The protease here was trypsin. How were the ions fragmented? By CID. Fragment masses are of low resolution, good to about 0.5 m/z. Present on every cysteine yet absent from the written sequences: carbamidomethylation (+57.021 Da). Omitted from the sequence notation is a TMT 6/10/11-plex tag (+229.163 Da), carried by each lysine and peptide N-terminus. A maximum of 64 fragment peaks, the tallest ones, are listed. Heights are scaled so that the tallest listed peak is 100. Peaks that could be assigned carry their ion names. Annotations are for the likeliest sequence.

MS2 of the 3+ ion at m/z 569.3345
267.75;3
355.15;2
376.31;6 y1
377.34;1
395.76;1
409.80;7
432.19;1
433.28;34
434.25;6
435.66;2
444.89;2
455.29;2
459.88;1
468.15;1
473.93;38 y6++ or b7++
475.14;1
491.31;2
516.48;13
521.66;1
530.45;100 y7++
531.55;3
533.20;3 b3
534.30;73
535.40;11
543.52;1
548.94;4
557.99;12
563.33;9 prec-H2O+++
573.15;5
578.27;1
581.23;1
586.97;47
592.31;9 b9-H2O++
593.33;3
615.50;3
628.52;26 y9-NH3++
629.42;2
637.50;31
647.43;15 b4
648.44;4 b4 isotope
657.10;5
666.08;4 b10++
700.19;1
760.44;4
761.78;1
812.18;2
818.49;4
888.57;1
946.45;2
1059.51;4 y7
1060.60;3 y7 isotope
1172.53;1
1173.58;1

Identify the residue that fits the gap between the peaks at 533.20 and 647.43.
The gap is 114.23, which matches asparagine (N), residue mass 114.04.

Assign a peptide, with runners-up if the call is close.
FGVNIEGVREK (confidence 85%)

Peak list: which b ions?
b3, b4 and b10.

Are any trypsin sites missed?
Cleavage did not occur after R9; the total is 1.

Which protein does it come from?
Kelch-like protein 15 (KLHL15, Q96M94), residues 143 to 153.

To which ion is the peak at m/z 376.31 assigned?
m/z 376.31 is labelled y1, which refers to the last residue (K), charge 1+.